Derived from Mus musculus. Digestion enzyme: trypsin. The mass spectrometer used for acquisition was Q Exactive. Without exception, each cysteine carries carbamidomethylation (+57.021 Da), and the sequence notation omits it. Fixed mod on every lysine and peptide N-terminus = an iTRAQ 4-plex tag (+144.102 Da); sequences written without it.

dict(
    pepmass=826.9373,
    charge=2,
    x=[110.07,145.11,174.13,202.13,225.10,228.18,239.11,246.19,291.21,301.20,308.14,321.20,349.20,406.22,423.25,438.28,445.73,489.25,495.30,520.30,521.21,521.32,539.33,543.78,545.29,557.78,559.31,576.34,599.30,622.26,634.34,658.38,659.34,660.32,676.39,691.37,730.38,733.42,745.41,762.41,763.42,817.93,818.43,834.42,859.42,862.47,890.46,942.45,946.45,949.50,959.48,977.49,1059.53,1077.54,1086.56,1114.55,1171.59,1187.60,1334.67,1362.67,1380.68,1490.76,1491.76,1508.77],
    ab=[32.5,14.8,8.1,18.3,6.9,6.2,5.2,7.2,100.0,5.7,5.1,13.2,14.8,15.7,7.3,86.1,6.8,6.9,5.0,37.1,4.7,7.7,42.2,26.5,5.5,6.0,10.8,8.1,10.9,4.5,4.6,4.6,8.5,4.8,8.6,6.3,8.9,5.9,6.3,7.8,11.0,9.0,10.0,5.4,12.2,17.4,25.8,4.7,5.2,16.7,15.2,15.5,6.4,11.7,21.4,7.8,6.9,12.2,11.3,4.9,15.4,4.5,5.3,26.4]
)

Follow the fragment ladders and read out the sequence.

Taking the precursor at m/z 826.9373 with its charge of 2+, we get a neutral mass of 1651.860 Da.

We read the y series from the C-terminus, starting from water plus a proton (19.018):
y1 291.21: +272.19 = K(+144.10)
y2 438.28: +147.07 = F
y3 539.33: +101.05 = T
y4 676.39: +137.06 = H
y5 763.42: +87.03 = S
y? 1077.54: +314.12 = possibly Q + W (order not shown)
From the last y ion up to MH+: 575.33 = unidentified residues

b series, read from the N-terminus, starting from a proton (1.007):
b1 202.13: +201.12 = G with the terminal +144.10
b2 349.20: +147.07 = F
b3 406.22: +57.02 = G
b? 576.34: +170.12 = possibly A + V, or G + L/I (order not shown)
b? 890.46: +314.12 = possibly Q + W (order not shown)
b? 977.49: +87.03 = S
b? 1114.55: +137.06 = H
b? 1362.67: +248.12 = possibly F + T (order not shown)
Delta mass, final b ion to full peptide (MH+ minus water): 272.19 = K(+144.10)

The steps fix GFG<170.12><314.12>SHTFK, where a mass stands for residues that they leave open.

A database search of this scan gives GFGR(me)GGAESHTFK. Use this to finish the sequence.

170.12 Da is R(me), whose residues add up to 170.117.
314.12 Da is GGAE, whose residues add up to 314.123.
Peptide mass: 1651.867 Da (calculated).

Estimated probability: 85%
Peak identities:
291.21	y1
438.28	y2
539.33	y3
110.07	H immonium
890.46	b8
1086.56	a10
202.13	b1
862.47	a8
949.50	a9
406.22	b3
977.49	b9
959.48	b9-H2O
145.11	whole tag
349.20	b2
321.20	a2
1077.54	y9
1334.67	a12
763.42	y5
599.30	b11-H2O 2+
559.31	b4-NH3
818.43	precursor-NH3 2+
817.93	precursor-H2O 2+
676.39	y4
576.34	b4
174.13	a1
1114.55	b10
521.32	y3-H2O
489.25	b9 2+
225.10	internal SH
445.73	b8 2+
1059.53	y9-H2O
745.41	y5-H2O
557.78	b10 2+
239.11	internal HT
1362.67	b12
658.38	y4-H2O